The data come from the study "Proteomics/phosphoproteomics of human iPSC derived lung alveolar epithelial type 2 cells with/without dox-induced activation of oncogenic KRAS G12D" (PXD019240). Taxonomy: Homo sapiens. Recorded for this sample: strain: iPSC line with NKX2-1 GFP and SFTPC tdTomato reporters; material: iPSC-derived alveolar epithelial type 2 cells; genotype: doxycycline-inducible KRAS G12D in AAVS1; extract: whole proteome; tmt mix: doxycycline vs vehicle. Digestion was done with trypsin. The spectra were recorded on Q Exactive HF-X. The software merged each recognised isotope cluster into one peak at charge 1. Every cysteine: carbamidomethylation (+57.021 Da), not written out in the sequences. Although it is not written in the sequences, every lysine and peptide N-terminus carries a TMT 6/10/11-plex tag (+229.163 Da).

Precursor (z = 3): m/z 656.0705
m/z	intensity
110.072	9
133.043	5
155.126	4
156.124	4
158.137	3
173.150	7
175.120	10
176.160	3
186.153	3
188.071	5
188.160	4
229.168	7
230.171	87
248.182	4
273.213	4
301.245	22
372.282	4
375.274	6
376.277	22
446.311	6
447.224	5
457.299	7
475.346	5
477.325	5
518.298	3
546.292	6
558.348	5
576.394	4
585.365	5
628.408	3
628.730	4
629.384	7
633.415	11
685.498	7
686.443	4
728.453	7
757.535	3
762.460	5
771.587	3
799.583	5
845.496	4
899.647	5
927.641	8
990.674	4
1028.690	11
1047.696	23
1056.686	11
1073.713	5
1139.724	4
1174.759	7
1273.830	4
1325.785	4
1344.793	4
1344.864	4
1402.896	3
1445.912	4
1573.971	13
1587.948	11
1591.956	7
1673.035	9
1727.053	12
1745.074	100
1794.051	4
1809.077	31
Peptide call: VQTAVTM[Oxidation]KGVTK [70%] / VQTAVTM[Oxidation]GKVTK [25%]
Another sequence also explains some of the peaks.
Observed mass: 1965.190 Da
Peak labels (top candidate):
y1: 376.277
y2: 477.325
y3: 576.394
y4: 633.415
y5: 990.674
b2: 457.299
b3: 558.348
b4: 629.384
b5: 728.453
y6-64: 1073.713
y7-64: 1174.759
y8-64: 1273.830
y9-64: 1344.864
y10-64: 1445.912
y11-64: 1573.971
a1: 301.245
tag ion: 230.171